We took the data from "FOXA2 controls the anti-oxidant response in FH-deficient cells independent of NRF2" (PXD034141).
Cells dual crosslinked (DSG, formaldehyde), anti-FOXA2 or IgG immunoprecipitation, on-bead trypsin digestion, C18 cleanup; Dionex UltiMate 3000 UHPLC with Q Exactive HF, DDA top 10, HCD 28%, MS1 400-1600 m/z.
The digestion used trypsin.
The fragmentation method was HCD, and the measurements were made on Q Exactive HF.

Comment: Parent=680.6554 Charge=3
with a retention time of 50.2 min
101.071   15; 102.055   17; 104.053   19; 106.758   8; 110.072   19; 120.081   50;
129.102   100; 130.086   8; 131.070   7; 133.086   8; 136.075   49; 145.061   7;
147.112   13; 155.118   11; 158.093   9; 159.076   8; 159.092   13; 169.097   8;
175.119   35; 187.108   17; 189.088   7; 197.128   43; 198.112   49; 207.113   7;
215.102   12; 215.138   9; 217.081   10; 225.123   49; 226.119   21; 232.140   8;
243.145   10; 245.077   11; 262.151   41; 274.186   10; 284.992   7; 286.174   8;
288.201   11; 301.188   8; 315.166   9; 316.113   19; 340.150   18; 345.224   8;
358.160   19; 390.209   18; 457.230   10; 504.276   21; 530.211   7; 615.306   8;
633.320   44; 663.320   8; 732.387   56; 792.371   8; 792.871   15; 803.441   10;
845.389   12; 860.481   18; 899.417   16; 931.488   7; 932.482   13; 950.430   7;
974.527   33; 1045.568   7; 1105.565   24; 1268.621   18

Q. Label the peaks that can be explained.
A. 102.055 is E immonium, 104.053 is M immonium, 136.075 is Y immonium, 158.093 is y1-17, 175.119 is y1, 215.138 is a1, 262.151 is y2, 316.113 is internal-DEA, 340.150 is b2-18, 358.160 is b2, 457.230 is b3, 504.276 is y4, 615.306 is y5-18, 633.320 is y5, 732.387 is y6, 792.371 is y13^2+, 792.871 is y13^2+ iso1, 860.481 is y7, 899.417 is y15^2+, 974.527 is y8, 1105.565 is y9, 1268.621 is y10

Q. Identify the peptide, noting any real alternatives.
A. K(+114.03)DVDEAYMNKVELESR [high]

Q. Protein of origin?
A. Keratin, type II cytoskeletal 8 (Krt8, P11679), residues 204 to 219.

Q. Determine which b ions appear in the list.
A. b2 and b3.

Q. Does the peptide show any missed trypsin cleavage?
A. 1, located after K10.

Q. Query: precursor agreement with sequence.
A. Expected m/z 680.6579; deviation -3.6 ppm.